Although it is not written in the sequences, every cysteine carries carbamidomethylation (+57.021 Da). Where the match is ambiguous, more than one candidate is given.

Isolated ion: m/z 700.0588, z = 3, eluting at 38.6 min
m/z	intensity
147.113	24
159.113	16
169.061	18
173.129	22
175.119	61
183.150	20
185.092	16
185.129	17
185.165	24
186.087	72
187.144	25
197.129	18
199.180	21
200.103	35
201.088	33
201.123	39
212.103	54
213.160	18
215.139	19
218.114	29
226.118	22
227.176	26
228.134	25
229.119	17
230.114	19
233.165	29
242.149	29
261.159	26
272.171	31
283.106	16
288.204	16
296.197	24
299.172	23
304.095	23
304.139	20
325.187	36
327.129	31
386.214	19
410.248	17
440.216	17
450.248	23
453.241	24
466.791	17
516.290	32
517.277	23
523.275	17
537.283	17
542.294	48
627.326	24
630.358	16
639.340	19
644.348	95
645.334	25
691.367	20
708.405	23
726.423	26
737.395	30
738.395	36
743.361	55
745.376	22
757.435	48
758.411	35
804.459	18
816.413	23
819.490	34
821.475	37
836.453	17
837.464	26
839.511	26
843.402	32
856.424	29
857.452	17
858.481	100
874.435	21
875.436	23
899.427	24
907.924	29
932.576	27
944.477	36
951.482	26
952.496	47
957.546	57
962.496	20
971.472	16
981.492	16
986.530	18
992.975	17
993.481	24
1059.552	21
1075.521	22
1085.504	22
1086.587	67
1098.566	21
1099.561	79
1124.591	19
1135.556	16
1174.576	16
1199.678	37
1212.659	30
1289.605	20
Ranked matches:
* QTNLSLNKLEVTIQNLNR (confidence 99%)
Chemical formula: C89H156N28O30
Mass error: +0.2 ppm
Matched intensity: 26%
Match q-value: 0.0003
Observed mass: 2097.155 Da
Order not shown by the fragments: Q1-T2, N3-L4, S5-K8, N15-N17
Fragment annotation:
y1: 175.119
b2-H2O: 212.103
b2: 230.114
b3-NH3: 327.129
b4-NH3: 440.216
b8++: 450.248
y4: 516.290
y5-NH3: 627.326
b6-H2O: 639.340
y5: 644.348
y6: 757.435
y14++: 821.475
y7: 858.481
y8: 957.546
y9: 1086.587
b10-NH3: 1124.591
y10: 1199.678
Apparently also in the isolation window: GQIFDVTVTFNR (2+), giving b2 186.087, b3 299.172, y4 537.283, y6 737.395, y9 1098.566

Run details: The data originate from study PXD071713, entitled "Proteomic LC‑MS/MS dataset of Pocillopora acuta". The biological source of the sample is Pocillopora acuta. The sample: material: whole larvae (pool of 10); time: stage 4 settler. Protein digestion was performed with trypsin. Instrument: Q Exactive HF (fragmentation by HCD).